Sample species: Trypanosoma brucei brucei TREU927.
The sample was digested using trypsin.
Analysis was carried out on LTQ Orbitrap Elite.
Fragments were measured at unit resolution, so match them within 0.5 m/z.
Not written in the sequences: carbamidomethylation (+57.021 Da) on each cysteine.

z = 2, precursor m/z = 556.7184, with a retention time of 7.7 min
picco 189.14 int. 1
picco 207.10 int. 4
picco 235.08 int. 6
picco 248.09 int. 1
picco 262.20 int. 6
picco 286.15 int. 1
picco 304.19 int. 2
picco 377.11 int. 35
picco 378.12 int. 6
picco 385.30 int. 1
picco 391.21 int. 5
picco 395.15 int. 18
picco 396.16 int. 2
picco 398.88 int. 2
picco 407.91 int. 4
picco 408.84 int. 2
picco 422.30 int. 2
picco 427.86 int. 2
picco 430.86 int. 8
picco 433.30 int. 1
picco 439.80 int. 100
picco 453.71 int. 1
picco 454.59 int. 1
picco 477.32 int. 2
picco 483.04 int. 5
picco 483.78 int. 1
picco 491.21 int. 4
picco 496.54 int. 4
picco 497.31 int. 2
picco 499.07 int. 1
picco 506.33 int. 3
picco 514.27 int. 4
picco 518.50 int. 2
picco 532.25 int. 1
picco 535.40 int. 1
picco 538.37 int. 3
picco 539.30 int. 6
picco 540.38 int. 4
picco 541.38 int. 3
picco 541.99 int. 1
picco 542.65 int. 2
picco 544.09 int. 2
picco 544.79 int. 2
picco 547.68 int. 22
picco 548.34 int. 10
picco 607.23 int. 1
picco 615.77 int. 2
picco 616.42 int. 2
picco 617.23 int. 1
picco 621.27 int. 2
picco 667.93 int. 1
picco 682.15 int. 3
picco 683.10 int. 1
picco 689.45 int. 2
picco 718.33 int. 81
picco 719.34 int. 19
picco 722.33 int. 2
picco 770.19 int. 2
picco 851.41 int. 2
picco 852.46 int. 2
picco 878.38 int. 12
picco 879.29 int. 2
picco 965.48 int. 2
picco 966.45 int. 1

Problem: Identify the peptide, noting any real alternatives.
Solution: FSCPDDESR - 99%

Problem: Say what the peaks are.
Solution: a_2 at 207.10, b_2 at 235.08, y_2 at 262.20, b_3-H2O at 377.11, y_3 at 391.21, b_3 at 395.15, b_3 13C at 396.16, y_7-H2O 2+ at 430.86, y_7 2+ at 439.80, y_4 at 506.33, prec-H2O 2+ at 547.68, y_6 at 718.33, y_6 13C at 719.34, b_6 at 722.33, y_7 at 878.38, y_7 13C at 879.29, y_8 at 965.48, y_8 13C at 966.45

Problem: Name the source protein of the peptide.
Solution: Tyrosine decarboxylase (Tb08.26E13.360, Q57X14), residues 221 to 229.

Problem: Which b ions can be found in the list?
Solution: b2, b3 and b6.

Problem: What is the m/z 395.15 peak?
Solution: m/z: 395.15 | Ion: b_3 | Description: the first 3 residues (FSC), charge 1+